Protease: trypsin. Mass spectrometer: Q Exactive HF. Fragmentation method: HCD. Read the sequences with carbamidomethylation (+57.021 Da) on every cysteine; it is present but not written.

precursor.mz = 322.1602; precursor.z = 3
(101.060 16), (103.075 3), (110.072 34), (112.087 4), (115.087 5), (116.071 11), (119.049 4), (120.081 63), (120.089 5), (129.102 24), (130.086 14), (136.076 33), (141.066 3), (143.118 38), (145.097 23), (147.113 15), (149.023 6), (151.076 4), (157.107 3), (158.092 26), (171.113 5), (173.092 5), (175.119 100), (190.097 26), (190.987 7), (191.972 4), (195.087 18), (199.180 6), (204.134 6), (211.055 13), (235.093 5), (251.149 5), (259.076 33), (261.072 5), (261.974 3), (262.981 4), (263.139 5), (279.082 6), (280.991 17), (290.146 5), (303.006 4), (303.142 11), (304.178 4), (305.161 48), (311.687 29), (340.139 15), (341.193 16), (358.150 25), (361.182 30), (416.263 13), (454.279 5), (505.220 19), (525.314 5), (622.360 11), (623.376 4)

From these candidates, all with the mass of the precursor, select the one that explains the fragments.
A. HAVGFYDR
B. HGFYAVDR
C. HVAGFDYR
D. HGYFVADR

It's D: HGYFVADR. Matched ions (b and y): 2 for A, 4 for B, 1 for C and 6 for D.

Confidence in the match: 0.98
Ions assigned: 175.119: y1, 120.081: immonium F, 143.118: internal-VA-CO, 110.072: immonium H, 136.076: immonium Y, 361.182: y3, 158.092: y1-NH3, 358.150: b3, 505.220: b4, 195.087: b2, 340.139: b3-H2O, 290.146: y2, 171.113: internal-VA, 112.087: immonium R-NH3, 157.107: y1-H2O